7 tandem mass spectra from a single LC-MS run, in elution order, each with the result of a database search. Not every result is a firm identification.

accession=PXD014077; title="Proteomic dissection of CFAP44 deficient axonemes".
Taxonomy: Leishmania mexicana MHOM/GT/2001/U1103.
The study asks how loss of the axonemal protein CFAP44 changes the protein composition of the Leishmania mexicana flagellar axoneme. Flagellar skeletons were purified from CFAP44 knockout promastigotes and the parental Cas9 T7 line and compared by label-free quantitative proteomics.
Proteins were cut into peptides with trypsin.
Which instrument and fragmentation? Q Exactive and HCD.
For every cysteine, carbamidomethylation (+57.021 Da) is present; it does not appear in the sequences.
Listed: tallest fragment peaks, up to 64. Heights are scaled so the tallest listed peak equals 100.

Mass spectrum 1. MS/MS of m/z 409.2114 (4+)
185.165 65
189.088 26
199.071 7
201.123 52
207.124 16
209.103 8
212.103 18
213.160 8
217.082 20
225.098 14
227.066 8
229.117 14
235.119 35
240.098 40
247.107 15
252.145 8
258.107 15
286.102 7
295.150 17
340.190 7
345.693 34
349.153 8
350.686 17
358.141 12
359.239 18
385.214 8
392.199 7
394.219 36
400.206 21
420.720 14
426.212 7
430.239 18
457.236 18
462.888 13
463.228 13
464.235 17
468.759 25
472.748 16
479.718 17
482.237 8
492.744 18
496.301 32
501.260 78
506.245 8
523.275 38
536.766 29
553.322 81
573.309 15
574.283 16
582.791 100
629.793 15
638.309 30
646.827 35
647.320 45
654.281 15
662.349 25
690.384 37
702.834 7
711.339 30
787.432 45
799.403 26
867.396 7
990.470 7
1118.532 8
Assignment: IVEQYGQHRNPHR [0.95]
Share of listed intensity explained: 39%
Annotated peaks: 582.791 is y9^2; 501.260 is y8^2; 185.165 is a2; 523.275 is y4; 646.827 is y10^2; 638.309 is y10-17^2; 711.339 is y11^2; 799.403 is y6-17; 662.349 is y5-17; 400.206 is y6-17^2; 492.744 is y8-17^2; 464.235 is y7-17^2; 295.150 is y2-17; 472.748 is y7^2; 574.283 is y9-17^2; 506.245 is y4-17; 213.160 is b2; 349.153 is int(QYG); 392.199 is y3-17; 702.834 is y11-17^2; 340.190 is y5^2

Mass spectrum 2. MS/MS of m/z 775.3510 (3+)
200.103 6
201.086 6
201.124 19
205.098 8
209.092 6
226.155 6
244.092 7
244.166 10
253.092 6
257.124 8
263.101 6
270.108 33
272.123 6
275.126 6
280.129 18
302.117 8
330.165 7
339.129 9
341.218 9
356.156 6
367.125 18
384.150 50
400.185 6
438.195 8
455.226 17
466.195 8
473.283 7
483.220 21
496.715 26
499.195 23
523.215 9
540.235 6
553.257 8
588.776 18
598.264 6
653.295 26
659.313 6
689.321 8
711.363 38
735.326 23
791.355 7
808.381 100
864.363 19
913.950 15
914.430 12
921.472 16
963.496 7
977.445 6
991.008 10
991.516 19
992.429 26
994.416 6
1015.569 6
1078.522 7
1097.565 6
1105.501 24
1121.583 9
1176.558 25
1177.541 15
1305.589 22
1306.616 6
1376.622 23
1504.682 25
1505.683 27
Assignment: unidentified

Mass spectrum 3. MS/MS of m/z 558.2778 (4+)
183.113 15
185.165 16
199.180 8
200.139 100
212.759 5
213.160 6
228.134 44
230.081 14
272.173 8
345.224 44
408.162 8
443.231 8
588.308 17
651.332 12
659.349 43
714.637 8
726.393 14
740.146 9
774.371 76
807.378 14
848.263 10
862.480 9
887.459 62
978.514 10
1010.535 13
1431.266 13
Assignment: unassigned
Part of the spectrum fits: NLIDAGADGIR, charge 2, m/z 557.80; its peaks: 228.134 is b2; 345.224 is y3; 588.308 is y6; 659.349 is y7; 774.371 is y8; 887.459 is y9

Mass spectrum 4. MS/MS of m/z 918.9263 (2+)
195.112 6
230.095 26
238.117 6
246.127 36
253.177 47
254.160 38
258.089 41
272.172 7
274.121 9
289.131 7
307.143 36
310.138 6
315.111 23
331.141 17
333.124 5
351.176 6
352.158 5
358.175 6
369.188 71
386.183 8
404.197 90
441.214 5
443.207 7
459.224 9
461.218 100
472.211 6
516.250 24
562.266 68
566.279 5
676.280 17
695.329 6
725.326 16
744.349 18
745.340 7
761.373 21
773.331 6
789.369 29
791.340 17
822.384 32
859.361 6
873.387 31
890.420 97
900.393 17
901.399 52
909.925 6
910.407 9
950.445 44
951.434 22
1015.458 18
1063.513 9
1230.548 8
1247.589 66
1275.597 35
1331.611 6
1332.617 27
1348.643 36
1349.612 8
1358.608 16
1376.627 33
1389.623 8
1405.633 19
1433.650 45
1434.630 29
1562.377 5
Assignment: not identified

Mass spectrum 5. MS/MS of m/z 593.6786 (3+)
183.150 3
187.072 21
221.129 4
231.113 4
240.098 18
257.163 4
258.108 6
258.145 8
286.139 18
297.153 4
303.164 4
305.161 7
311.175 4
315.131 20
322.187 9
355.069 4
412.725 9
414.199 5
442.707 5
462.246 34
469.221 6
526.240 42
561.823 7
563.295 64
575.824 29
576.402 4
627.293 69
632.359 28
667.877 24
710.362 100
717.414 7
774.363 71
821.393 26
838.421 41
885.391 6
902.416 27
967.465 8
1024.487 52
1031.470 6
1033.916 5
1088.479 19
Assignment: DRRLPADVAGVLAVAQK [0.80]
Annotated peaks: 575.824 is b11^2; 632.359 is b12^2; 667.877 is b13^2; 412.725 is b7^2; 258.145 is y2-17; 717.414 is b14^2; 311.175 is b5-17^2
Probably co-isolated: VGEQFTGM[+15.9949]FR, charge 2, m/z 594.28; its peaks: 286.139 is b3; 322.187 is y2; 414.199 is b4; 469.221 is y3; 526.240 is y4; 627.293 is y5; 774.363 is y6; 902.416 is y7; 1088.479 is y9

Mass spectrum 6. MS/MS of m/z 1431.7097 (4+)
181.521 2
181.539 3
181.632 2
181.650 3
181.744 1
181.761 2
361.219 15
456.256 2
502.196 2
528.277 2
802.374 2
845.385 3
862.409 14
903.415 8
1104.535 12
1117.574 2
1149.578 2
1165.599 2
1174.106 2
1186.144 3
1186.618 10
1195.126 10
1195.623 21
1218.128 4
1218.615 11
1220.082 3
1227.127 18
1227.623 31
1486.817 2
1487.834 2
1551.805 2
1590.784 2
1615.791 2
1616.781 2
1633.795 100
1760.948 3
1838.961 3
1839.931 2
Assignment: unassigned

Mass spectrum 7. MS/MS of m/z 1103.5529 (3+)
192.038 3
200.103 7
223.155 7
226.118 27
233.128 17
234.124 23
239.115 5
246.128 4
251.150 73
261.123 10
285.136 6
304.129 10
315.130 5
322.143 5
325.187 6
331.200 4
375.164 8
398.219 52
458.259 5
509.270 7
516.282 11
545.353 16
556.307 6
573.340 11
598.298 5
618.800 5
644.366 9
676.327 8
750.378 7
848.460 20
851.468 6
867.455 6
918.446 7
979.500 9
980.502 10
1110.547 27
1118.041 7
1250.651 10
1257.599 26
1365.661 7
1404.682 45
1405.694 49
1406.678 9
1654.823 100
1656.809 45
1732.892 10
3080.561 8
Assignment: no peptide assigned